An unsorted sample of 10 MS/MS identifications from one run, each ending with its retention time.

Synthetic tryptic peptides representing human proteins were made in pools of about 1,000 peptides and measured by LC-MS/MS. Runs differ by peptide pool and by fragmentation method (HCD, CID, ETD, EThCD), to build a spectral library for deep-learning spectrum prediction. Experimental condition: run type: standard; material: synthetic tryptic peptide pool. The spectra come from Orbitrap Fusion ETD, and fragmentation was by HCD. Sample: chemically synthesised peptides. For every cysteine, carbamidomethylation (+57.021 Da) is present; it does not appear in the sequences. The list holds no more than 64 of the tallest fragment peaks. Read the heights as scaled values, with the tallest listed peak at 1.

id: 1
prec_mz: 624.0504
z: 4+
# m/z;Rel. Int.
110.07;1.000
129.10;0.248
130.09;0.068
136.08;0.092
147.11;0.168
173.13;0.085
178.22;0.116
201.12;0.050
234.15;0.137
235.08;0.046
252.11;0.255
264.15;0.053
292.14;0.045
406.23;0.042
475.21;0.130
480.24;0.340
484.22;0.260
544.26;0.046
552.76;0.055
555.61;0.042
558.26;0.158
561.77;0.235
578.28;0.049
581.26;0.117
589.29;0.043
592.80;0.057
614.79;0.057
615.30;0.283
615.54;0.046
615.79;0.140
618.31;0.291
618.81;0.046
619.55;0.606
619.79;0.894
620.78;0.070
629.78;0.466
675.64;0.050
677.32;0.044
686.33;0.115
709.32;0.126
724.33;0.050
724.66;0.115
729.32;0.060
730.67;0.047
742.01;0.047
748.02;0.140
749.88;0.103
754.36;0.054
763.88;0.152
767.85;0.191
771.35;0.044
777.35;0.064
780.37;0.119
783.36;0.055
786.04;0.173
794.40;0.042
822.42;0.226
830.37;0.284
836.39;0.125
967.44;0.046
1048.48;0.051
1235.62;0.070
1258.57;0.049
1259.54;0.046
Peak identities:
110.07  imm. H
129.10  y1-H2O
130.09  y1-NH3
136.08  imm. Y
147.11  y1
173.13  internal-TV-CO
201.12  internal-TV
234.15  y2
235.08  b2-NH3
252.11  b2
292.14  internal-PGH
406.23  y4
475.21  y8-H2O++
480.24  b8++
484.22  y8++
552.76  y9++
561.77  b9++
581.26  b5
618.31  b10++
618.81  b10++ iso1
619.55  parent-H2O++++
619.79  parent-NH3++++
620.78  y11-H2O++
629.78  y11++
677.32  y12-H2O++
686.33  y12++
709.32  b6
729.32  y6
748.02  y19+++
763.88  b13++
767.85  y13++
786.04  y20+++
794.40  a7
822.42  b7
830.37  y7
836.39  y14++
967.44  y8
1235.62  b10
1258.57  y11
Sequence: HNTVEQLHYIPGHHTCYTASK
Probability: 0.99
Retention time: 20.0 min

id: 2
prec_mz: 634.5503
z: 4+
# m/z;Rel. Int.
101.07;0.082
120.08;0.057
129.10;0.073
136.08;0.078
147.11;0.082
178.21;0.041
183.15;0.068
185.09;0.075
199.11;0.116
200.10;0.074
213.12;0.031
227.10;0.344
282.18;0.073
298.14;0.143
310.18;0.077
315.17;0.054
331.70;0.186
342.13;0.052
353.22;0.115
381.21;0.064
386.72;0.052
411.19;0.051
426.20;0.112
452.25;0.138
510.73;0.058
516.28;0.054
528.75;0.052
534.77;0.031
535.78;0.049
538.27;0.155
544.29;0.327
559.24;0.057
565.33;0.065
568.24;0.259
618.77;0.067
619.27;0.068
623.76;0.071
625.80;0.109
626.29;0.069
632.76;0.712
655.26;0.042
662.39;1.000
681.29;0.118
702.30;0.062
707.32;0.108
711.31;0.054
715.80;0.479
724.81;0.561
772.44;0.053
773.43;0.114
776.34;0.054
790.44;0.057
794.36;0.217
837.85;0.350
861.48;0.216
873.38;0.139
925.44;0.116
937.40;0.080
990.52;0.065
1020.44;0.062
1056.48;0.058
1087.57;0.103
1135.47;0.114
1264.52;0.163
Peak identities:
101.07  imm. Q
129.10  y1-H2O
136.08  imm. Y
147.11  y1
185.09  internal-SP
199.11  internal-PE-CO
200.10  internal-AQ
227.10  internal-PE
282.18  internal-PIA
298.14  internal-PEA
310.18  y2
331.70  y6++
342.13  internal-PED
353.22  internal-PIAA
381.21  y3
411.19  internal-EPSP
426.20  internal-PEAQ
452.25  y4
510.73  b8++
516.28  internal-PIAAY
535.78  y10-NH3++
544.29  y10++
559.24  b9-H2O++
565.33  y5
568.24  b9++
623.76  b10-H2O++
632.76  b10++
655.26  internal-PEDEPS
662.39  y6
681.29  b11++
707.32  b5
715.80  b12-H2O++
724.81  b12++
773.43  y7-NH3
776.34  b6-H2O
790.44  y7
794.36  b6
837.85  b14++
861.48  y8
873.38  b15++
937.40  b16++
990.52  y9
1020.44  b8
1056.48  y19-NH3++
1087.57  y10
1135.47  b9
1264.52  b10
Sequence: YSRHYSPEDEPSPEAQPIAAYK
Probability: 0.99
Retention time: 24.4 min

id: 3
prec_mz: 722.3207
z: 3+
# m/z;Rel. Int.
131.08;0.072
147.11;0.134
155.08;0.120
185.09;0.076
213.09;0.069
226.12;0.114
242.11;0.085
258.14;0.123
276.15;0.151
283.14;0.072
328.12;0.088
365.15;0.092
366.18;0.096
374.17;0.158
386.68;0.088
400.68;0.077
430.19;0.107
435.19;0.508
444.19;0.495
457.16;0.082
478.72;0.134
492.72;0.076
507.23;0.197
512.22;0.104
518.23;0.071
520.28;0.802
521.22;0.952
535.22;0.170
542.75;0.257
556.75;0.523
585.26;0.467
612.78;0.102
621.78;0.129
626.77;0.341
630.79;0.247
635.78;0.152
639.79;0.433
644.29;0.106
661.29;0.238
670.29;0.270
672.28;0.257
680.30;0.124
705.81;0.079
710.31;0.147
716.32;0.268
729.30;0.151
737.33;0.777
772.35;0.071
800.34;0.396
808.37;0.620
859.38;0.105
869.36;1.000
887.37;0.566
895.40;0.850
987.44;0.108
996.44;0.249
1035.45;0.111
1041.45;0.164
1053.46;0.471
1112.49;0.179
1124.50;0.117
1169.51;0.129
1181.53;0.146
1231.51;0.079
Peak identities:
147.11  y1
155.08  a2
185.09  internal-SP
226.12  internal-PGA
242.11  a3
258.14  y2-H2O
276.15  y2
283.14  internal-PGAG
365.15  b7++
374.17  internal-PFE
400.68  b8++
435.19  b9-H2O++
444.19  b9++
492.72  b10++
507.23  a5
512.22  b11-H2O++
518.23  y10-H2O++
520.28  y4
521.22  b11++
535.22  b5
556.75  b12++
585.26  b13++
626.77  b14-H2O++
630.79  y13-H2O++
635.78  b14++
639.79  y13++
644.29  a6
670.29  b15-H2O++
672.28  b6
680.30  y5
705.81  b16-H2O++
710.31  y15-NH3++
716.32  parent-H2O+++
729.30  b7
737.33  y6
772.35  a8
800.34  b8
808.37  y7
859.38  a9
869.36  b9-H2O
887.37  b9
895.40  y8
996.44  y9
1035.45  y10-H2O
1041.45  b11
1053.46  y10
1112.49  b12
1124.50  y11
1169.51  b13
1181.53  y12
Sequence: (-17.03)-QASQHHGASPGAGTSAGCPFEK
Probability: 0.99
Retention time: 19.2 min

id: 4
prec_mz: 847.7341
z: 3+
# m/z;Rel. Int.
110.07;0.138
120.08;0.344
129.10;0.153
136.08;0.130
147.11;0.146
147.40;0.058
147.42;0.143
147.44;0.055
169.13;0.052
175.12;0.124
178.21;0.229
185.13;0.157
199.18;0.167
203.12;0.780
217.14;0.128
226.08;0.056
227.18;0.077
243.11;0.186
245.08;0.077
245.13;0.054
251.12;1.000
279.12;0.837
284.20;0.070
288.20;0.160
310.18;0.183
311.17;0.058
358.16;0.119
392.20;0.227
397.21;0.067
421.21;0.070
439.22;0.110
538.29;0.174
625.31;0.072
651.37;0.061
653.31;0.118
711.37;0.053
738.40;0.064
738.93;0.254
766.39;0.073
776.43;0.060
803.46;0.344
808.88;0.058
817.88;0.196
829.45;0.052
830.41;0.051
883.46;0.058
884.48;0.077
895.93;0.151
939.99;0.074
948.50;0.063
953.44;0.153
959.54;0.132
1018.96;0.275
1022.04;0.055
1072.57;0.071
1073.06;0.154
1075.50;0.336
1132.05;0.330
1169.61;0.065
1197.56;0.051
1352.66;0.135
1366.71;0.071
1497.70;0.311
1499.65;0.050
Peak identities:
110.07  imm. H
120.08  imm. F
129.10  y1-H2O
136.08  imm. Y
147.11  y1
199.18  internal-IL-CO
217.14  internal-MI-CO
227.18  internal-IL
245.13  internal-MI
251.12  a2
279.12  b2
310.18  y2
311.17  y2 iso1
392.20  b3
421.21  y3-H2O
439.22  y3
538.29  y4
651.37  y5
808.88  y13-H2O++
817.88  y13++
895.93  y15++
953.44  y16++
1018.96  y17++
1075.50  y18++
1132.05  y19++
1197.56  y20++
1497.70  y12
Sequence: FMILMDGVHPEMDTCIIVEYK
Probability: 0.99
Retention time: 50.5 min

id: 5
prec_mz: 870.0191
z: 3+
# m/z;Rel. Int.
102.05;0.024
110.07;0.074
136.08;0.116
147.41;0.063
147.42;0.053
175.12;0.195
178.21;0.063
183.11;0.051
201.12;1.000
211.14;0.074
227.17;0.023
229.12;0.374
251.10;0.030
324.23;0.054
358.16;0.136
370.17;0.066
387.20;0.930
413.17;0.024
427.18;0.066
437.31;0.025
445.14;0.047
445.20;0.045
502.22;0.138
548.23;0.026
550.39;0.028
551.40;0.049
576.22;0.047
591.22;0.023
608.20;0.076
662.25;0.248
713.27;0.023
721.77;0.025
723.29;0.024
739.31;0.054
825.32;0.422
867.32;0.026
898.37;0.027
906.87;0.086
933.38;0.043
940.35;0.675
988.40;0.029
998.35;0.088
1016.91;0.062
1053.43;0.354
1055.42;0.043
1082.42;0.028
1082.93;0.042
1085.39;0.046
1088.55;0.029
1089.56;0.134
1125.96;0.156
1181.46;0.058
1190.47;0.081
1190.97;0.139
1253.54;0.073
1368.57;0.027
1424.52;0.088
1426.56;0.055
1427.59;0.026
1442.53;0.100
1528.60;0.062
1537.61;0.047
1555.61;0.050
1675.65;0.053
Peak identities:
102.05  imm. E
110.07  imm. H
136.08  imm. Y
175.12  y1
201.12  a2
227.17  internal-LL
229.12  b2
358.16  b3
370.17  y3-NH3
387.20  y3
413.17  y6++
427.18  b4-H2O
445.20  b4
502.22  y4
576.22  b5
662.25  y5
721.77  b12++
825.32  y6
898.37  y14-NH3++
906.87  y14++
933.38  b8
940.35  y7
988.40  y15++
1016.91  y16++
1053.43  y8
1082.42  y17++
1082.93  y17++ iso1
1125.96  y18++
1181.46  y19-H2O++
1190.47  y19++
1190.97  y19++ iso1
1253.54  y10
1368.57  y11
1424.52  b12-H2O
1442.53  b12
1528.60  y12
1537.61  b13-H2O
1555.61  b13
1675.65  y13
Sequence: DLESMGYHFCDSLLDYCDPDR
Probability: 0.99
Retention time: 47.6 min

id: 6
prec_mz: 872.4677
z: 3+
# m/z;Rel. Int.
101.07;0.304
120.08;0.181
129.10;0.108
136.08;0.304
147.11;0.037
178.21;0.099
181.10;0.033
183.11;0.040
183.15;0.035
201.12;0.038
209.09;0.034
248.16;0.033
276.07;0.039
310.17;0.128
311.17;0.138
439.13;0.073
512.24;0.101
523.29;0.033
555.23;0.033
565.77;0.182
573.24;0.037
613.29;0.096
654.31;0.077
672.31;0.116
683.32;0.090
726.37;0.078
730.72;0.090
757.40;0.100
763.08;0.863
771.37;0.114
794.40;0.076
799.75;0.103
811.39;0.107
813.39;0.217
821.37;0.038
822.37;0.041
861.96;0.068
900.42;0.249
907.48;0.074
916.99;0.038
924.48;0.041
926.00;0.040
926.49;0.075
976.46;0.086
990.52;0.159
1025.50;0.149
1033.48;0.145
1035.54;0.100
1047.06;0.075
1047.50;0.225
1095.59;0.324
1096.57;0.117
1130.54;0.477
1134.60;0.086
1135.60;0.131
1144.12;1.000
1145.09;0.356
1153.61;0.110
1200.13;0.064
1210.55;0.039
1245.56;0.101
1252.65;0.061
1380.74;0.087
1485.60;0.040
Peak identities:
101.07  imm. Q
120.08  imm. F
129.10  y1-H2O
147.11  y1
183.11  b2-H2O
201.12  b2
248.16  y2
311.17  b3-H2O
523.29  b5
683.32  y5
763.08  y19+++
811.39  y6
861.96  y14++
916.99  y15-H2O++
924.48  y7
926.00  y15++
926.49  y15++ iso1
990.52  y16++
1025.50  y8
1047.06  b18++
1095.59  y18++
1135.60  y9-H2O
1144.12  y19++
1153.61  y9
1252.65  y10
1380.74  y11
Sequence: LSQPPLEQTQLQVKTLQCFQTK
Probability: 0.99
Retention time: 38.7 min

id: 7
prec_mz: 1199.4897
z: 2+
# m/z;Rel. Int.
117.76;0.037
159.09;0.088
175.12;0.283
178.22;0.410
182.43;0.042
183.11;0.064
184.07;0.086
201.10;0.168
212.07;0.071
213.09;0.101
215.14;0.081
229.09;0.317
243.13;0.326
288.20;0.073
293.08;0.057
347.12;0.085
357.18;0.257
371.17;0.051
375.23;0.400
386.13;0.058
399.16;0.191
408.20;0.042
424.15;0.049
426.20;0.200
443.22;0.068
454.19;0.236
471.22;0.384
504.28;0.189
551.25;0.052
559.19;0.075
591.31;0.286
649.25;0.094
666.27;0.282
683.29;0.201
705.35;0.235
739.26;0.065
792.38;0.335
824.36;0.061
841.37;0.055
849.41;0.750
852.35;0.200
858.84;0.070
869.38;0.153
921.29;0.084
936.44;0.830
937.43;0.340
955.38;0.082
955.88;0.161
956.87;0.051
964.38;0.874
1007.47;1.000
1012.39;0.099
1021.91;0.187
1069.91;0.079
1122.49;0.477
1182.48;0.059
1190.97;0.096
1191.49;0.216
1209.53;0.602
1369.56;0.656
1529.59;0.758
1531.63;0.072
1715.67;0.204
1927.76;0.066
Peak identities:
159.09  imm. W
175.12  y1
201.10  internal-NN-CO
213.09  internal-PD
215.14  a2
229.09  internal-NN
243.13  b2
288.20  y2
347.12  internal-WC
357.18  b3
375.23  y3
399.16  internal-PDW
443.22  a4
454.19  b4-NH3
471.22  b4
504.28  y4
551.25  b5-NH3
559.19  internal-PDWC
591.31  y5
666.27  b6-NH3
683.29  b6
705.35  y6
792.38  y7
849.41  y8
852.35  b7-NH3
869.38  b7
936.44  y9
937.43  y9 iso1
955.38  y17-H2O++
955.88  y17-NH3++
964.38  y17++
1007.47  y10
1012.39  b8-NH3
1069.91  y19-NH3++
1122.49  y11
1190.97  parent-NH3++
1191.49  parent-NH3++ iso1
1209.53  y12
1369.56  y13
1529.59  y14
1715.67  y15
1927.76  y17
Sequence: LENNPDWCCSDASGSNSESLR
Probability: 0.99
Retention time: 27.6 min

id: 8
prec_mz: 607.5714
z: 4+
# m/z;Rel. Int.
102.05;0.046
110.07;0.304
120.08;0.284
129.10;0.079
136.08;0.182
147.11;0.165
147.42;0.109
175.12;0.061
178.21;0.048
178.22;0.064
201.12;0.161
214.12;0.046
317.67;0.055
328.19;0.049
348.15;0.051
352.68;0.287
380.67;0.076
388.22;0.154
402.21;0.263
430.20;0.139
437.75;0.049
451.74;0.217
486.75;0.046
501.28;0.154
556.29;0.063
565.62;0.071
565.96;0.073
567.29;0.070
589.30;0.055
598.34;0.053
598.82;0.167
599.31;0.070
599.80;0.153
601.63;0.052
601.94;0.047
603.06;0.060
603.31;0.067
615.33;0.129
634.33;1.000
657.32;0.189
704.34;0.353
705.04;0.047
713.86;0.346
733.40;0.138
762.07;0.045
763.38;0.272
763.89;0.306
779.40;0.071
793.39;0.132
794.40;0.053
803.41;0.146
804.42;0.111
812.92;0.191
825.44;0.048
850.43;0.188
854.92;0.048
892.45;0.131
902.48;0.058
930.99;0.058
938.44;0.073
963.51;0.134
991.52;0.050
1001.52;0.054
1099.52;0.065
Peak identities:
110.07  imm. H
120.08  imm. F
175.12  y1
214.12  internal-VN
317.67  y5++
328.19  internal-VLD
352.68  b7++
402.21  b8++
451.74  b9++
501.28  b10++
565.62  b16+++
565.96  b16+++ iso1
567.29  b6
599.80  y10++
603.06  parent-H2O++++
603.31  parent-NH3++++
615.33  b12++
634.33  y5
657.32  y11++
704.34  b7
713.86  y12++
733.40  y6
763.38  y13++
763.89  y13++ iso1
779.40  b15++
803.41  b8
804.42  y14-NH3++
812.92  y14++
902.48  b9
930.99  y16++
1099.52  y9
Sequence: SGTAHIHVVVLDVNDHVPQFSR
Probability: 0.99
Retention time: 35.3 min

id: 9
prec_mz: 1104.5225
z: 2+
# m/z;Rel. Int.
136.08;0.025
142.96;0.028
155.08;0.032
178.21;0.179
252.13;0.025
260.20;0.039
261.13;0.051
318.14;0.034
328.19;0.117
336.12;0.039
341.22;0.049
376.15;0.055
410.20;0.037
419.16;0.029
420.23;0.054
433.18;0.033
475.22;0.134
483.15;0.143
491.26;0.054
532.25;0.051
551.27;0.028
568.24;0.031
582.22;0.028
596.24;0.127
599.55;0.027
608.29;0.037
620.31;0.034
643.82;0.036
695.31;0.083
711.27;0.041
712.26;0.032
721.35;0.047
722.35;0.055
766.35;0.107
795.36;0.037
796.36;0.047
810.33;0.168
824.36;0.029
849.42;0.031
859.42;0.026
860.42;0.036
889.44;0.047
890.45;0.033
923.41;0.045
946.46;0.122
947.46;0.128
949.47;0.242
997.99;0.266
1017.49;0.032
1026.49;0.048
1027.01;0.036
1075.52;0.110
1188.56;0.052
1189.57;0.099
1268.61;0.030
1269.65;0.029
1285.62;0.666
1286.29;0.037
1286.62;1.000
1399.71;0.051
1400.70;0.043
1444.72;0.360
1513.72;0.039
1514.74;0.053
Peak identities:
136.08  imm. Y
260.20  y2
318.14  internal-IM(+15.99)G
328.19  b3
336.12  internal-GYD
376.15  internal-DIM(+15.99)
420.23  y3
433.18  internal-DIM(+15.99)G
475.22  b4
483.15  internal-M(+15.99)GYD
491.26  y4
532.25  b5
620.31  y5
695.31  b6
721.35  y6
810.33  b7
859.42  b8-CH4SO
889.44  y8
890.45  y8 iso1
923.41  b8
946.46  y9
947.46  y9 iso1
1017.49  y10
1188.56  y13
1268.61  y14-NH3
1285.62  y14
1286.62  y14 iso1
1513.72  y16
1514.74  y16 iso1
Sequence: VDIM(+15.99)GYDLPGGGAGPATEACLK
Probability: 0.99
Retention time: 38.7 min

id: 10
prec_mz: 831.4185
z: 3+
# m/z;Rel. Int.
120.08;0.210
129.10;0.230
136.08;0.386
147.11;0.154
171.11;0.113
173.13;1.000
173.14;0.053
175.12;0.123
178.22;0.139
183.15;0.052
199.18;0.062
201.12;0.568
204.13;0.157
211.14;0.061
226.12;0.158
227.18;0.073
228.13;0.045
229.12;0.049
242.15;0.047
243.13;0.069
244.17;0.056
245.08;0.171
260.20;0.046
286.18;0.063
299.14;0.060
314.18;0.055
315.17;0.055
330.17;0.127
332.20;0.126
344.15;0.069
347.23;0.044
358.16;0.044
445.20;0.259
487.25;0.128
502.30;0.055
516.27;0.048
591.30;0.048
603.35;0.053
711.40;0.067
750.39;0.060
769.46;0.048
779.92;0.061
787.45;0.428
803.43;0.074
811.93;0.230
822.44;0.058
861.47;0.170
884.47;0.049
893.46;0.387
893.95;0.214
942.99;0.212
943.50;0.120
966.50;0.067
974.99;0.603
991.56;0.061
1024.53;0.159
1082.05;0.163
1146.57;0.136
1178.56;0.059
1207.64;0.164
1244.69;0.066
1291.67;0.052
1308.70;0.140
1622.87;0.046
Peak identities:
129.10  y1-H2O
136.08  imm. Y
147.11  y1
171.11  internal-GL
173.13  a2
201.12  b2
204.13  y2
228.13  internal-NL
242.15  internal-LQ
243.13  y5-NH3++
245.08  internal-ED
315.17  y3-NH3
330.17  b3
332.20  y3
344.15  internal-EDV
358.16  internal-LED
445.20  b4
502.30  y5
603.35  y6
711.40  y13++
750.39  y7
779.92  y15-CH4SO++
803.43  y15-NH3++
811.93  y15++
861.47  y8-NH3
884.47  y16-H2O++
893.46  y16++
893.95  y16++ iso1
942.99  y17-CH4SO++
943.50  y17-CH4SO++ iso1
966.50  y17-NH3++
974.99  y17++
991.56  y9
1024.53  y18++
1082.05  y19++
1146.57  y20++
1207.64  y11
1244.69  y12-CH4SO
1291.67  y12-NH3
1308.70  y12
1622.87  y15
Sequence: SLEDVYYSNLTSELKM(+15.99)TGLQGK
Probability: 0.90
Retention time: 45.4 min